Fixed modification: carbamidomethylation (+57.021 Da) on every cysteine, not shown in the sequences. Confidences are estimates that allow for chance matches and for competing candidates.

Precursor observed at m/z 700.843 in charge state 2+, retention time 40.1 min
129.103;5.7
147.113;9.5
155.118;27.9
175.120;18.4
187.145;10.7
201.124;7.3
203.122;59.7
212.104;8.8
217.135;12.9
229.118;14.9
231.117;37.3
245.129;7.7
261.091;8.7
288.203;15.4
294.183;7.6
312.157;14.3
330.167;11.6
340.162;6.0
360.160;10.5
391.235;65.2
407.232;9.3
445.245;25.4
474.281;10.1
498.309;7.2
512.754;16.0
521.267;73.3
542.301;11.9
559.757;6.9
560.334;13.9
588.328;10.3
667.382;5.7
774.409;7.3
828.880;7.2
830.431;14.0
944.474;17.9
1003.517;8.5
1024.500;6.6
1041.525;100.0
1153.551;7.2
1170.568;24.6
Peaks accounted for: y1 (175.120) | a2 (203.122) | int. PN (212.104) | b2 (231.117) | int. ME (261.091) | y2 (288.203) | int. PNQ (340.162) | b3 (360.160) | y3 (474.281) | y8-NH3(2+) (512.754) | y8(2+) (521.267) | y4 (588.328) | y6 (830.431) | y7 (944.474) | y8-NH3 (1024.500) | y8 (1041.525) | y9-NH3 (1153.551) | y9 (1170.568)
Possible identities:
- VMEPNQNNWLR - near certain
Chemical formula: C60H93N19O18S; Calculated mass: 1399.6667 Da; Share of listed intensity explained: 60%; Bonds covered: 8 of 10; Residues whose order the peaks leave open: V1-M2, Q6-N7

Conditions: Sampled organism(s): Homo sapiens. Fragmentation type: HCD.